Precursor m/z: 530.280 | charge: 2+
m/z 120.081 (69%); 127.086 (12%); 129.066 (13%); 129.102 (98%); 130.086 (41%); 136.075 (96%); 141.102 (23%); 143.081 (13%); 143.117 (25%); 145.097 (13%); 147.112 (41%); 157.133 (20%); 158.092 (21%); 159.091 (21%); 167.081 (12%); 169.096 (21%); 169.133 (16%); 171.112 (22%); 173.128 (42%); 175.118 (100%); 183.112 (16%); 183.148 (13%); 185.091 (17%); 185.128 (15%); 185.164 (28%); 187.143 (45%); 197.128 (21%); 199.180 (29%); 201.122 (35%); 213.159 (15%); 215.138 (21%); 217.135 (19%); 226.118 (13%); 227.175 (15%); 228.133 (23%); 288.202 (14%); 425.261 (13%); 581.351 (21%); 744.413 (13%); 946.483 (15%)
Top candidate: LSDYGVHLR (firm)
PTMs: none
Molecular formula: C47H74N14O14
Theoretical neutral mass: 1058.5509 Da
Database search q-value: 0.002
Precursor neutral mass: 1058.545 Da
Order not fixed by the main ion series: L1-S2, G5-V6
Explained peaks: 175.118 = y1+ | 136.075 = imm Y | 173.128 = a2+ | 201.122 = b2+ | 158.092 = y1-NH3+ | 581.351 = y5+ | 183.112 = b2-H2O+ | 288.202 = y2+ | 425.261 = y3+ | 744.413 = y6+

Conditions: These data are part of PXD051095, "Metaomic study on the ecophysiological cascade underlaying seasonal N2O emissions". Conditions of this sample: organism: wastewater treatment plant microbial community; extract: total protein, tryptic peptides. The digest was prepared with trypsin. Fragment spectra were generated by HCD and measured on Q Exactive Plus.